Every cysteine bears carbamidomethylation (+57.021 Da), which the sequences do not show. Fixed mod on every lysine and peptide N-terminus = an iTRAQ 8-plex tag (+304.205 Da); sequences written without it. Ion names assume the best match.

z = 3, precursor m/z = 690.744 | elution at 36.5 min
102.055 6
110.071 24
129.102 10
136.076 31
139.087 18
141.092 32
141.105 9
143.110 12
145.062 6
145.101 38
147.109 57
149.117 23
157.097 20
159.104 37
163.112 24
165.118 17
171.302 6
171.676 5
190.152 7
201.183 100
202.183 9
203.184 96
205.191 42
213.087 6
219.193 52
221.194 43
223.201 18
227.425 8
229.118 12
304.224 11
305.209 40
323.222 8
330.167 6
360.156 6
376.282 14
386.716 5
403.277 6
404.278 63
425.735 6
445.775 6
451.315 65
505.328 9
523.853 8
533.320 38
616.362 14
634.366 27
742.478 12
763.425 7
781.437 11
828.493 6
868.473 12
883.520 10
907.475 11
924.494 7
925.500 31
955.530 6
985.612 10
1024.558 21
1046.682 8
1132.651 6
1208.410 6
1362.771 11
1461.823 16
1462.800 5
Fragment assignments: y1 at 451.315, b1 at 404.278, whole tag at 305.209, b2 at 533.320, Imm-Y at 136.076, b6 at 925.500, b3 at 634.366, b7 at 1024.558, b3-18 at 616.362, a1 at 376.282, b5 at 868.473, b6-18 at 907.475, b4 at 781.437, a2 at 505.328, y3 at 1046.682, y3^2 at 523.853, b4-18 at 763.425, Imm-E at 102.055
Sequence: VETFSGVYKK, 99%
Molecular formula: C75[13C]21H156N21[15N]3O25 | Explained intensity: 32% | Bonds covered: 8 of 9 | Protein's organism: Capra hircus | Measured neutral mass: 2069.210 Da | Residues the ladder does not order: Y8-K9

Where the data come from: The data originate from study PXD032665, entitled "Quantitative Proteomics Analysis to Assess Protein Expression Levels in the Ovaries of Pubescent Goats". Species of origin: Capra hircus. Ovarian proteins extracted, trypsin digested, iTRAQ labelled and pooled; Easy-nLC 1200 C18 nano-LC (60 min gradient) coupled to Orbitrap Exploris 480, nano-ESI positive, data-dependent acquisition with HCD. Conditions of this sample: strain: Anhui white goat; material: ovary; itraq mix: prepubertal and pubertal ovaries. Digestion: trypsin.